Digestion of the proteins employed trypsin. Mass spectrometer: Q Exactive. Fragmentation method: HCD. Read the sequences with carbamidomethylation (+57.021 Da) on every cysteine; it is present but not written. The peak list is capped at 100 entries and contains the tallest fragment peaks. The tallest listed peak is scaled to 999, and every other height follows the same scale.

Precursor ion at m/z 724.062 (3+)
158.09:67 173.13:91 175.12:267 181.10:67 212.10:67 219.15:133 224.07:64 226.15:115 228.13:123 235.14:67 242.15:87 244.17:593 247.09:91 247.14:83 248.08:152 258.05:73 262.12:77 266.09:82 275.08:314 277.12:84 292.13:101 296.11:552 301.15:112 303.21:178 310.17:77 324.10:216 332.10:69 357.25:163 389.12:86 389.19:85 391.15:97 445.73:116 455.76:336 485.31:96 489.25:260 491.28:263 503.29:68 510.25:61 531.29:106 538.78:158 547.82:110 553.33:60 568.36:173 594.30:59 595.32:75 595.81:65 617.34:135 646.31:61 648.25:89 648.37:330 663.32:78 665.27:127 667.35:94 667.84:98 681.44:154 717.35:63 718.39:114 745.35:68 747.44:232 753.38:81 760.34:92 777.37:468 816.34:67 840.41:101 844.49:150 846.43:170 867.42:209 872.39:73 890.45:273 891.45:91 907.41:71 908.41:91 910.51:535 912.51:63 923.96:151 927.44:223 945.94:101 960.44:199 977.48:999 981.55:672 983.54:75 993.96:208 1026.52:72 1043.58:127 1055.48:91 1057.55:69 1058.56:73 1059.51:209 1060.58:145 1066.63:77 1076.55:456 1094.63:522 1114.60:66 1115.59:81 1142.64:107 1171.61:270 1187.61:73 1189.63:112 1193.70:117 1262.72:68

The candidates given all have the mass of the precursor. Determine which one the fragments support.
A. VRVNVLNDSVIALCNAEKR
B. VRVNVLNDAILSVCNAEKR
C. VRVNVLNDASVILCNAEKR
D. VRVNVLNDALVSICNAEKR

Answer: D

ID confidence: near certain
Identified fragments: 158.09 y_1-17, 175.12 y_1, 228.13 int. LN, 247.09 int. CN-28, 275.08 int. CN, 303.21 y_2, 389.19 y_6^2+, 445.73 y_7^2+, 455.76 b_8^2+, 489.25 y_8^2+, 491.28 b_9^2+, 503.29 y_4, 538.78 y_9^2+, 547.82 b_10^2+, 568.36 b_5, 595.32 y_10^2+, 617.34 y_5, 681.44 b_6, 718.39 prec-17^3+, 760.34 y_6-17, 777.37 y_6, 890.45 y_7, 910.51 b_8, 977.48 y_8, 981.55 b_9, 1076.55 y_9, 1094.63 b_10, 1189.63 y_10, 1193.70 b_11, 1262.72 b_12-18